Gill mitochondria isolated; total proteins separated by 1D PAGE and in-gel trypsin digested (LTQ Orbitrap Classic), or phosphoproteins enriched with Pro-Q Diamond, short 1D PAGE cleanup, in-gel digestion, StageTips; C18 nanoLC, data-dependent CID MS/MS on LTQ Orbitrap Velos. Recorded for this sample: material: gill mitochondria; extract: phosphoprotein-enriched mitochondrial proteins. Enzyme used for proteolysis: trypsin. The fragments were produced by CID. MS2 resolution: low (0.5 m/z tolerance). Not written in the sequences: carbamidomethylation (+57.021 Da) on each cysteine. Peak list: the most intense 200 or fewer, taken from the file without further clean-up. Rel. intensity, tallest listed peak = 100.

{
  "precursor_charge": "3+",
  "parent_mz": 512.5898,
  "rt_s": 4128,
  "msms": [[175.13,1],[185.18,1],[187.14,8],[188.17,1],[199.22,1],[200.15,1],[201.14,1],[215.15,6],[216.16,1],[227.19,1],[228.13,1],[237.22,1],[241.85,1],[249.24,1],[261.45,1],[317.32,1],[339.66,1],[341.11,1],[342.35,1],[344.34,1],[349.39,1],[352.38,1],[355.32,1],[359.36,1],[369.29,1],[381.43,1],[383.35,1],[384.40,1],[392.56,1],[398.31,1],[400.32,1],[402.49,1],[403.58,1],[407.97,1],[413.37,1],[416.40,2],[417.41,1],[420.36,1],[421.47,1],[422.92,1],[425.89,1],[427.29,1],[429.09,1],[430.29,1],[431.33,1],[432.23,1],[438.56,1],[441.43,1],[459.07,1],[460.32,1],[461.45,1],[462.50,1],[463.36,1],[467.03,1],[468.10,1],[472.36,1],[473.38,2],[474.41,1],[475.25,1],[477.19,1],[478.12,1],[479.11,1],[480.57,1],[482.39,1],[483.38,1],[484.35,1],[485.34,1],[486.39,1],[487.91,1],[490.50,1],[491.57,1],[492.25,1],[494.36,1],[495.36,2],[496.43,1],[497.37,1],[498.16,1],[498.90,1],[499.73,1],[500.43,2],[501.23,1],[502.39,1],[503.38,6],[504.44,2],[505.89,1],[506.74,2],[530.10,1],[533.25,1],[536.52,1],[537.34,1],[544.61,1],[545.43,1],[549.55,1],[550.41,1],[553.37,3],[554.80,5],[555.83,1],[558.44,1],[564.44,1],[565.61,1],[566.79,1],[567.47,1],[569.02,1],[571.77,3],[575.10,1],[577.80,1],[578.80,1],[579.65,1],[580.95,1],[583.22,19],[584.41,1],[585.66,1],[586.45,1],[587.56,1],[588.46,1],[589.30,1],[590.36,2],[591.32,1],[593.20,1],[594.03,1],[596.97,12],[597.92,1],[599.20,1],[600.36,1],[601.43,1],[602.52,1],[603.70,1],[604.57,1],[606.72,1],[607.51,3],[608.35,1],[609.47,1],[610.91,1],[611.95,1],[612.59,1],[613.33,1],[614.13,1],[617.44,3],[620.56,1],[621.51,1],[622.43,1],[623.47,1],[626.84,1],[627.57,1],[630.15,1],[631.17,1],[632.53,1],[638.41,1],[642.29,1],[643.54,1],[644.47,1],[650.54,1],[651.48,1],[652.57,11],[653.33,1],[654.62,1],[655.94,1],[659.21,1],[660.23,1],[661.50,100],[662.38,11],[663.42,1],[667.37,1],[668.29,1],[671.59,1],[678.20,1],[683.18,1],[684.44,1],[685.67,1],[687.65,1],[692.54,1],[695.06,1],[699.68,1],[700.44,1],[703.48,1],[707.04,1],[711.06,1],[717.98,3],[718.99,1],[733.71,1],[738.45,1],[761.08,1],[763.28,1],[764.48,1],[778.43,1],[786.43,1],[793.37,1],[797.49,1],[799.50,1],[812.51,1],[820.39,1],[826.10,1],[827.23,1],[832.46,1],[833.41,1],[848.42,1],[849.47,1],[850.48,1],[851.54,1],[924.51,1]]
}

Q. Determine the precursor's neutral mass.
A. 1534.748 Da, calculated as (m/z − 1.00728) × 3.

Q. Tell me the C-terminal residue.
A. K (lysine).

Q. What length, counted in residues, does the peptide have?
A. 13 residues.

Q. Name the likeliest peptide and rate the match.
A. TLESWSDDEVKVK (very high)

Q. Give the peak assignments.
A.
* 661.50 = y11(2+)
* 596.97 = y10(2+)
* 652.57 = y11-H2O(2+)
* 187.14 = a2
* 215.15 = b2
* 717.98 = y12(2+)
* 553.37 = y9(2+)
* 617.44 = b5

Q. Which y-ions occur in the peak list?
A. y9, y10, y11 and y12.